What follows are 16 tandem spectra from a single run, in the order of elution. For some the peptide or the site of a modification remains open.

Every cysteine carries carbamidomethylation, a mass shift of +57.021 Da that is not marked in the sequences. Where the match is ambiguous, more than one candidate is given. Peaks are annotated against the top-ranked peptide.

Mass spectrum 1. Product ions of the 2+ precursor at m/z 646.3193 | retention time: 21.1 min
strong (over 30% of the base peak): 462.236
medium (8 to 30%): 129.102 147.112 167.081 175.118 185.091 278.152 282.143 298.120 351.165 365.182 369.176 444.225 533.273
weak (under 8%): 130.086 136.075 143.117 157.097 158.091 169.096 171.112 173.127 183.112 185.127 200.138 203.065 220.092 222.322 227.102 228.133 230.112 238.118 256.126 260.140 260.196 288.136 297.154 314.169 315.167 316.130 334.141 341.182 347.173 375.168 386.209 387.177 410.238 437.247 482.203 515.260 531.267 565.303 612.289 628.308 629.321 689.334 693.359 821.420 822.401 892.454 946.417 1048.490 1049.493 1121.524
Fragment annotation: 136.075 is Y immonium, 143.117 is a(2), 158.091 is y(1)-NH3, 171.112 is b(2), 175.118 is y(1), 437.247 is y(3), 565.303 is y(4), 693.359 is y(5), 821.420 is y(6), 892.454 is y(7), 1121.524 is y(9)
Ranking:
* VAN(+0.98)NAQQQYVR, probability 60%
* VANN(+0.98)AQQQYVR, probability 30%
Too few site-determining ions to place the modification firmly.

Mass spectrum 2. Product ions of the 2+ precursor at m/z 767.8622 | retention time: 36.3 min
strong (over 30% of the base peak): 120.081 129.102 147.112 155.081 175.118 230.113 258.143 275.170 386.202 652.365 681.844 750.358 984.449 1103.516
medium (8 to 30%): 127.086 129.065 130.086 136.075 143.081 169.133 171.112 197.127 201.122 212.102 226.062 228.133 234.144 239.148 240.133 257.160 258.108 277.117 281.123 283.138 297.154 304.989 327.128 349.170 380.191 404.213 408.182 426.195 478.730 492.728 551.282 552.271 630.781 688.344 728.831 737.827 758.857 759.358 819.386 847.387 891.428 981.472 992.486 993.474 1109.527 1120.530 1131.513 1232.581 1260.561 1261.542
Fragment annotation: nothing assigned
Ranking: no reliable match

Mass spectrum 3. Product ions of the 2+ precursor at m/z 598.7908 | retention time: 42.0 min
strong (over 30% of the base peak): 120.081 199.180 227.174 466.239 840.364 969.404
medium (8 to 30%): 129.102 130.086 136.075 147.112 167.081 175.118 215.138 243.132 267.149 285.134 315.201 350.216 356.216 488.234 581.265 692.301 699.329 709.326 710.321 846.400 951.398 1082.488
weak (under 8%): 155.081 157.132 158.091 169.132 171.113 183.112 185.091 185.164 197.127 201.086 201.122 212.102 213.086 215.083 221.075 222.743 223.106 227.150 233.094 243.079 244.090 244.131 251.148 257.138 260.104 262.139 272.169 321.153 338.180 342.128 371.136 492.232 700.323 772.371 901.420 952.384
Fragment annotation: 136.075 is Y immonium, 158.091 is y(1)-NH3, 175.118 is y(1), 199.180 is a(2), 215.138 is internal LE-CO, 227.174 is b(2), 243.132 is internal LE, 244.090 is internal QD, 260.104 is internal MQ, 321.153 is y(2)-NH3, 338.180 is y(2), 356.216 is b(3), 466.239 is y(4), 581.265 is y(5), 692.301 is y(6)-NH3, 709.326 is y(6), 840.364 is y(7), 951.398 is y(8)-H2O, 952.384 is y(8)-NH3, 969.404 is y(8), 1082.488 is y(9)
Ranking:
* LLEMQDGAYR picked at isotope +1, probability 99%
Backbone bonds with an ion: 8 of 9
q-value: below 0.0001

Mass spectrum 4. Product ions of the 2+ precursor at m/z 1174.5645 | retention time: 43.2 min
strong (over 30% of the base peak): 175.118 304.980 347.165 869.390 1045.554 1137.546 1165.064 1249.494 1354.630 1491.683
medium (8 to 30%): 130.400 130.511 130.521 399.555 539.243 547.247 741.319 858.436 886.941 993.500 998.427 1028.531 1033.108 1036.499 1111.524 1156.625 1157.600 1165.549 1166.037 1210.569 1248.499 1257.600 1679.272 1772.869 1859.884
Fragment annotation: 175.118 is y(1), 347.165 is y(3), 547.247 is y(5), 741.319 is y(7), 869.390 is y(9), 886.941 is y(18)++, 993.500 is b(10), 998.427 is y(10), 1111.524 is y(11), 1137.546 is b(12), 1165.064 is p-H2O++, 1165.549 is p-NH3++, 1210.569 is y(12), 1354.630 is y(14), 1491.683 is y(15), 1772.869 is y(18), 1859.884 is y(19)
Ranking:
* EGTLSSPALHGSVLEGAGHAEGDR picked at isotope +1, probability 99%
Backbone bonds with an ion: 12 of 23
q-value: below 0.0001

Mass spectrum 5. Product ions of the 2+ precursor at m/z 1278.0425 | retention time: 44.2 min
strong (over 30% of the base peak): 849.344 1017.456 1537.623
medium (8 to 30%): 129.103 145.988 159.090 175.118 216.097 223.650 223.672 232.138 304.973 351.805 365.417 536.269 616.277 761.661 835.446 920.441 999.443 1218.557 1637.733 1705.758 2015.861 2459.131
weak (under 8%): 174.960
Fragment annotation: 175.118 is y(1), 216.097 is b(2), 232.138 is y(2), 849.344 is y(8), 999.443 is b(9)-H2O, 1017.456 is b(9), 1537.623 is y(14), 1705.758 is b(15), 2015.861 is y(18)
Ranking:
* SQVSHTDYVPSFNQDPSSCGEGR picked at isotope +1, probability 90%
Backbone bonds with an ion: 6 of 22
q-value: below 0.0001

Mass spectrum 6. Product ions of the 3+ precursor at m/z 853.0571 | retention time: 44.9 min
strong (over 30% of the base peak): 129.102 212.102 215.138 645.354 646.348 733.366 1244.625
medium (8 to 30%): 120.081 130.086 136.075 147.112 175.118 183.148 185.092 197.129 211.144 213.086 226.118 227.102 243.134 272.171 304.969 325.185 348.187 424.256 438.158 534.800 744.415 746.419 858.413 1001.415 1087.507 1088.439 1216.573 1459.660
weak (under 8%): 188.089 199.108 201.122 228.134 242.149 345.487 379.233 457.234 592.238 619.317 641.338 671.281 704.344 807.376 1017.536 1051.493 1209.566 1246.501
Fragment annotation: 129.102 is y(1)-H2O, 130.086 is y(1)-NH3, 136.075 is Y immonium, 147.112 is y(1), 215.138 is a(2), 243.134 is b(2), 671.281 is y(5), 1001.415 is y(8), 1051.493 is y(20)++, 1088.439 is y(9), 1246.501 is y(11)
Ranking:
* LEPDPGPGHSLPLSASSQDSCNYK picked at isotope +1, probability 90%
Backbone bonds with an ion: 7 of 23
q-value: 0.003

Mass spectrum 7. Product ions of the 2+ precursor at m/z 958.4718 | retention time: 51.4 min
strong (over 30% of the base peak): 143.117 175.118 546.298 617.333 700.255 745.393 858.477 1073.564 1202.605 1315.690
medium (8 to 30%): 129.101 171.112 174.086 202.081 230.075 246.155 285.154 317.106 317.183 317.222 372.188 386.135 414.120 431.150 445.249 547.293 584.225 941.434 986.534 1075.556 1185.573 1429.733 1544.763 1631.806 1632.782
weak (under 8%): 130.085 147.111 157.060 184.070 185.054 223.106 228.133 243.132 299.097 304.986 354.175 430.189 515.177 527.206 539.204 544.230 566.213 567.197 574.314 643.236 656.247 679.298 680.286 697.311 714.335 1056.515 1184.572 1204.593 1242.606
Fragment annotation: 143.117 is a(2), 171.112 is b(2), 174.086 is internal NS-CO, 175.118 is y(1), 184.070 is internal NS-H2O, 202.081 is internal NS, 228.133 is internal IN, 230.075 is internal N(+0.98)N, 243.132 is internal LE, 246.155 is y(2), 285.154 is b(3), 299.097 is internal NSN(+0.98)-H2O, 317.106 is internal NSN(+0.98), 354.175 is b(4)-H2O, 372.188 is b(4), 430.189 is internal INSN(+0.98), 431.150 is internal NSN(+0.98)N, 445.249 is y(4), 546.298 is y(5), 584.225 is b(6)-NH3, 617.333 is y(6), 697.311 is b(7)-NH3, 714.335 is b(7), 745.393 is y(7), 858.477 is y(8), 986.534 is y(9), 1073.564 is y(10), 1185.573 is y(11)-NH3, 1202.605 is y(11), 1315.690 is y(12), 1429.733 is y(13), 1544.763 is y(14), 1631.806 is y(15)
Ranking:
* GINSN(+0.98)NLESQLQATQAAR, probability 98%
Backbone bonds with an ion: 15 of 17
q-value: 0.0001

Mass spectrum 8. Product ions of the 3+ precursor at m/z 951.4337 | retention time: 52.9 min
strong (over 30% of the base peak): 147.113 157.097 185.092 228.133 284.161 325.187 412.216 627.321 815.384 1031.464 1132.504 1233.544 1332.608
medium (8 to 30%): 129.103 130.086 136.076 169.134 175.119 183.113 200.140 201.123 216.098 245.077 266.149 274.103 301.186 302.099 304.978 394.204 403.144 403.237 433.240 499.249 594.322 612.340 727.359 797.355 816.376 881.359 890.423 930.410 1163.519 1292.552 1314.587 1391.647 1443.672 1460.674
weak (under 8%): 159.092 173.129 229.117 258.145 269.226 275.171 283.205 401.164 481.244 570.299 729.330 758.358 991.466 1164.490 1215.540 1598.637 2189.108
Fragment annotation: 129.103 is y(1)-H2O, 130.086 is y(1)-NH3, 136.076 is Y immonium, 147.113 is y(1), 157.097 is a(2), 173.129 is internal SI-CO, 183.113 is internal SI-H2O, 185.092 is b(2), 200.140 is internal VQ-CO, 201.123 is internal SI, 216.098 is internal QS, 228.133 is internal VQ, 229.117 is internal ID, 245.077 is internal DE, 258.145 is y(2)-NH3, 266.149 is b(3)-H2O, 274.103 is internal TGD, 275.171 is y(2), 284.161 is b(3), 302.099 is internal GDE, 325.187 is internal PVQ, 394.204 is b(4)-H2O, 401.164 is internal GDEV, 403.144 is internal TGDE, 412.216 is b(4), 433.240 is y(4), 481.244 is b(5)-H2O, 499.249 is b(5), 570.299 is y(5), 594.322 is b(6)-H2O, 612.340 is b(6), 627.321 is y(6), 727.359 is b(7), 758.358 is y(7), 815.384 is y(8), 890.423 is b(8), 930.410 is y(9), 991.466 is b(9), 1031.464 is y(10), 1132.504 is y(11), 1163.519 is b(11), 1215.540 is y(12)-H2O, 1233.544 is y(12), 1292.552 is b(12), 1314.587 is y(13)-H2O, 1332.608 is y(13), 1391.647 is b(13), 1443.672 is y(14)-NH3, 1460.674 is y(14)
Ranking:
* SPVQSIDYTGDEVQVTTTDGMGHSAQK picked at isotope +1, probability 98%
Backbone bonds with an ion: 23 of 26
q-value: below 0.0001

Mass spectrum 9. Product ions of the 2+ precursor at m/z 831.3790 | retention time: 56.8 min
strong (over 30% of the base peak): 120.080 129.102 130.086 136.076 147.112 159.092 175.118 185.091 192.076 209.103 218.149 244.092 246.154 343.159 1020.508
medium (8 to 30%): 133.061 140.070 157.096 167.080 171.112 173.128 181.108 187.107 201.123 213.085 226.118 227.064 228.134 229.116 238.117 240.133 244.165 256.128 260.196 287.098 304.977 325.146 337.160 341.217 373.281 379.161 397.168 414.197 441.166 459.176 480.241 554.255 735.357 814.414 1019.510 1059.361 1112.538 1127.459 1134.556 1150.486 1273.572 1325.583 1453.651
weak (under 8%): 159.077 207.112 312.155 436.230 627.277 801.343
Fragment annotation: 120.080 is F immonium, 129.102 is y(1)-H2O, 130.086 is y(1)-NH3, 136.076 is Y immonium, 147.112 is y(1), 181.108 is a(2), 201.123 is y(2)-NH3, 209.103 is b(2), 218.149 is y(2), 337.160 is b(3), 436.230 is b(4), 801.343 is b(7), 1127.459 is y(9), 1150.486 is b(10), 1325.583 is y(11), 1453.651 is y(12)
Ranking:
* AHQVVEDGYEFFAK + a sodium ion in place of a proton (+21.982 Da) (site open), probability 90%

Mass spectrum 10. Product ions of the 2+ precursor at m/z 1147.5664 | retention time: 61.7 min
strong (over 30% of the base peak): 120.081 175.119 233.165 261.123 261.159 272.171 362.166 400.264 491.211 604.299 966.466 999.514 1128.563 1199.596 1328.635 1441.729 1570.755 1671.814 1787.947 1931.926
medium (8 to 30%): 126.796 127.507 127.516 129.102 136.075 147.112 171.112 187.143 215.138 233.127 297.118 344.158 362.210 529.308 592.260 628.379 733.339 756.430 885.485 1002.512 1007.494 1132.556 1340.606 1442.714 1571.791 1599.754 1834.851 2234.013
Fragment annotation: 120.081 is F immonium, 136.075 is Y immonium, 175.119 is y(1), 233.127 is internal PY-CO, 233.165 is a(2), 261.123 is internal PY, 261.159 is b(2), 272.171 is y(2), 362.210 is b(3), 400.264 is y(3), 491.211 is internal PYTE, 529.308 is y(4), 604.299 is internal PYTEI, 628.379 is y(5), 733.339 is internal PYTEIE, 756.430 is y(6), 885.485 is y(7), 966.466 is y(16)++, 999.514 is y(8), 1128.563 is y(9), 1199.596 is y(10), 1328.635 is y(11), 1441.729 is y(12), 1570.755 is y(13), 1671.814 is y(14), 1834.851 is y(15), 1931.926 is y(16)
Ranking:
* LFTPYTEIEAENEQVEKPR picked at isotope +1, probability 99%
Backbone bonds with an ion: 17 of 18
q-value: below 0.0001

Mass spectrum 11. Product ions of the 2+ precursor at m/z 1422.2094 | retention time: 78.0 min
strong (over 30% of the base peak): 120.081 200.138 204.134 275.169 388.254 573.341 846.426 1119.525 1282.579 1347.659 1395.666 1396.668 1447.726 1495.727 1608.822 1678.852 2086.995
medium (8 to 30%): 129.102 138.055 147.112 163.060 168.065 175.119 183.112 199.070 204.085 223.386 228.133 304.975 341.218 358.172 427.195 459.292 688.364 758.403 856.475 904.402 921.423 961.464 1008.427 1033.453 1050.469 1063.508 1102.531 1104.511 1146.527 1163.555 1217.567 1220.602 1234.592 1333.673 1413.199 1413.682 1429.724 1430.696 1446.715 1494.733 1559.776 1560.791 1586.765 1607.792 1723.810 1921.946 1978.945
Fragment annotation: 120.081 is F immonium, 129.102 is y(1)-H2O, 147.112 is y(1), 200.138 is a(2), 204.134 is y(2), 228.133 is b(2), 275.169 is y(3), 358.172 is b(3)-NH3, 388.254 is y(4), 459.292 is y(5), 573.341 is y(6), 688.364 is y(7), 846.426 is y(9), 904.402 is b(8)-NH3, 921.423 is b(8), 961.464 is y(10), 1033.453 is b(9)-NH3, 1050.469 is b(9), 1119.525 is y(12), 1146.527 is b(10)-NH3, 1163.555 is b(10), 1217.567 is b(11)-NH3, 1234.592 is b(11), 1282.579 is y(13), 1347.659 is b(12), 1395.666 is y(14), 1396.668 is y(14) 13C, 1429.724 is b(13)-NH3, 1494.733 is y(15), 1495.727 is y(15) 13C, 1678.852 is y(17), 1978.945 is b(18)-NH3
Ranking:
* QVFSESKDEIALVLYGTDGTDNALAGK picked at isotope +2, probability 99%
Backbone bonds with an ion: 18 of 26
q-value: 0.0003

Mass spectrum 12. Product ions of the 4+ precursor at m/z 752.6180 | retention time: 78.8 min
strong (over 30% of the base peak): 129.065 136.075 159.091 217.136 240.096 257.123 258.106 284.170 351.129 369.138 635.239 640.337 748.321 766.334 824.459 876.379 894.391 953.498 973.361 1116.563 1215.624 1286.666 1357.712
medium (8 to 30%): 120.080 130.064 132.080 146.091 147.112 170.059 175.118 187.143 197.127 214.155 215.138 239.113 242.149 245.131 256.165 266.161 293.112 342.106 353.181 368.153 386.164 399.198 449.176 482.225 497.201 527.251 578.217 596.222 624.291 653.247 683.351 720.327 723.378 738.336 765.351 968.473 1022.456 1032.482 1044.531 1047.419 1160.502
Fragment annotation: 136.075 is Y immonium, 147.112 is y(1), 214.155 is internal LQ-CO, 240.096 is internal QE-H2O, 242.149 is internal LQ, 256.165 is internal LAA, 257.123 is internal QQ, 258.106 is internal QE, 266.161 is y(2)-H2O, 284.170 is y(2), 293.112 is internal YE, 368.153 is internal QQE-H2O, 386.164 is internal QQE, 399.198 is y(3), 449.176 is b(4)-H2O, 527.251 is y(4), 578.217 is b(5)-H2O, 596.222 is b(5), 635.239 is b(6)-H2O, 640.337 is y(5), 653.247 is b(6), 738.336 is a(7), 748.321 is b(7)-H2O, 766.334 is b(7), 824.459 is y(7), 876.379 is b(8)-H2O, 894.391 is b(8), 953.498 is y(8), 1022.456 is b(9), 1116.563 is y(9), 1215.624 is y(10), 1286.666 is y(11), 1357.712 is y(12)
Ranking:
* EAEHEGLQQQQEQLAAVYEALLQDHK picked at isotope +2, probability 99%
Backbone bonds with an ion: 16 of 25
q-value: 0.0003

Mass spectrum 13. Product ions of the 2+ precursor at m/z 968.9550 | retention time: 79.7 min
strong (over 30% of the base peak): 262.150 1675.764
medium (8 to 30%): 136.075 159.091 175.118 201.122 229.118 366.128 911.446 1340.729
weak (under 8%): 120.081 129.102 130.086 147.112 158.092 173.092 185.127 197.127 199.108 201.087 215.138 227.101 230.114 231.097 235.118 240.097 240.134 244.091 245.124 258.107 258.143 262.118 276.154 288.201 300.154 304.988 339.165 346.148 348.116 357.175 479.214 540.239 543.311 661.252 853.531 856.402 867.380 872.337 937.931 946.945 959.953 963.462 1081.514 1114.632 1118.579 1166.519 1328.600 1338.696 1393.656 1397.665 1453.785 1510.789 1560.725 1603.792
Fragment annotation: 136.075 is Y immonium, 158.092 is y(1)-NH3, 175.118 is y(1), 197.127 is internal TL-H2O, 199.108 is internal PT, 215.138 is internal TL, 231.097 is internal TE, 245.124 is y(2)-NH3, 262.150 is y(2), 348.116 is b(3)-H2O, 366.128 is b(3), 479.214 is b(4), 540.239 is y(4), 856.402 is b(7), 867.380 is y(7), 911.446 is y(15)++, 959.953 is p-H2O++, 1081.514 is y(9), 1328.600 is y(11)-NH3, 1397.665 is b(12), 1560.725 is b(13), 1675.764 is b(14)
Ranking:
* DSYLILETLPTEYDSR with a sodium ion in place of a proton (+21.982 Da) (unlocalised), probability 90%

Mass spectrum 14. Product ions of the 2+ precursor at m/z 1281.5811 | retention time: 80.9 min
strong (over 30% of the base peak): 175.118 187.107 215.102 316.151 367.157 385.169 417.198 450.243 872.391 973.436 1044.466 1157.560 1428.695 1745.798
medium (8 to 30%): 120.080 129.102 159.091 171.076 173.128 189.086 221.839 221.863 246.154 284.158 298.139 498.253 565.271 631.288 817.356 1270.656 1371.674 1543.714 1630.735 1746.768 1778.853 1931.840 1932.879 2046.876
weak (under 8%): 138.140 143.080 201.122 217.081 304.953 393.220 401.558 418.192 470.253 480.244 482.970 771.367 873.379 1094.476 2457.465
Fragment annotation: 120.080 is F immonium, 159.091 is W immonium, 171.076 is internal TS-H2O, 173.128 is internal VT-CO, 175.118 is y(1), 187.107 is a(2), 189.086 is internal TS, 201.122 is internal VT, 215.102 is b(2), 246.154 is y(2), 298.139 is b(3)-H2O, 316.151 is b(3), 385.169 is b(4)-H2O, 393.220 is y(3), 417.198 is internal TSLD, 450.243 is y(4), 498.253 is b(5)-H2O, 565.271 is y(5), 631.288 is b(6), 817.356 is b(7), 872.391 is y(8), 973.436 is y(9), 1044.466 is y(10), 1157.560 is y(11), 1270.656 is y(12), 1371.674 is y(13), 1428.695 is y(14), 1543.714 is y(15), 1630.735 is y(16), 1745.798 is y(17), 1931.840 is y(18), 2046.876 is y(19)
Ranking:
* DVTSLDWN(+0.98)SDGTLLATGSYDGFAR, probability 98%
Backbone bonds with an ion: 19 of 23
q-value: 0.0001

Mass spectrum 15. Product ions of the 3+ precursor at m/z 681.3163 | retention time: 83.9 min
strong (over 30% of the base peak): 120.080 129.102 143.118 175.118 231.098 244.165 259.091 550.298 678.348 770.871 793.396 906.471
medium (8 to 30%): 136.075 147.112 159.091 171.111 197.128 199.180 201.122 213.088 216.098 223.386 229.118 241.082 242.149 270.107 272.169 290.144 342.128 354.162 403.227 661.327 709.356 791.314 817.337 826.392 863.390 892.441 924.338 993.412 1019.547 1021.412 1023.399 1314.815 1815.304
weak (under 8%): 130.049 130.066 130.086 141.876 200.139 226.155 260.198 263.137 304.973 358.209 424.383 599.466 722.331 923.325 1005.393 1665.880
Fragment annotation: 120.080 is F immonium, 175.118 is y(1), 201.122 is internal ID-CO, 229.118 is internal ID, 231.098 is a(2), 241.082 is b(2)-H2O, 242.149 is internal IQ, 259.091 is b(2), 290.144 is y(2), 354.162 is b(3)-H2O, 403.227 is y(3), 550.298 is y(4), 661.327 is y(5)-NH3, 678.348 is y(5), 793.396 is y(6), 892.441 is y(15)++, 906.471 is y(7), 924.338 is b(8), 1005.393 is b(9)-H2O, 1019.547 is y(8), 1023.399 is b(9)
Ranking:
* EEIQPGDMVIIDQFIDR, carrying an aluminium ion in place of three protons (+23.958 Da) at an undetermined site, probability 90%

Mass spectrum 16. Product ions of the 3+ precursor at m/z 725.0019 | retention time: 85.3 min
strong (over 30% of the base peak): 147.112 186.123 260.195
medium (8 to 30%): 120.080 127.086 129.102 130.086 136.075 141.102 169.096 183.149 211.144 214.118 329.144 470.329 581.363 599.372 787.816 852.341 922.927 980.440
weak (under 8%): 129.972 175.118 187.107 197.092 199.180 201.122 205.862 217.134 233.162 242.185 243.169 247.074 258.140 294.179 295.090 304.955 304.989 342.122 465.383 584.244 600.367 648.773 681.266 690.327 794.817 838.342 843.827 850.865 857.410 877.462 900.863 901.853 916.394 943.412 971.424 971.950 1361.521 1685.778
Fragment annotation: 129.102 is y(1)-H2O, 130.086 is y(1)-NH3, 136.075 is Y immonium, 147.112 is y(1), 183.149 is internal PI-CO, 186.123 is a(2), 197.092 is b(2)-NH3, 201.122 is internal LS, 211.144 is internal PI, 214.118 is b(2), 242.185 is y(2)-H2O, 243.169 is y(2)-NH3, 247.074 is internal DM, 260.195 is y(2), 329.144 is b(3), 470.329 is y(4), 581.363 is y(5)-H2O, 599.372 is y(5), 857.410 is y(14)++, 877.462 is y(7), 922.927 is y(15)++, 980.440 is y(16)++
Ranking:
* NVDMLSELVQEYDEPILK with a calcium ion in place of two protons (+37.947 Da); the site is not settled, probability 40%
* anything else, probability 60%

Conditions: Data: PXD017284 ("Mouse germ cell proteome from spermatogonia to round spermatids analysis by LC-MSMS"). The analysed material came from Mus musculus. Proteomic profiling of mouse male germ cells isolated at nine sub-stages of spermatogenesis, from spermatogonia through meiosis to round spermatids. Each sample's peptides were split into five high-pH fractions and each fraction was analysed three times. Conditions of this sample: material: male germ cells; fraction: fraction 1. The digesting enzyme was trypsin. Instrument and fragmentation method: Q Exactive HF, HCD.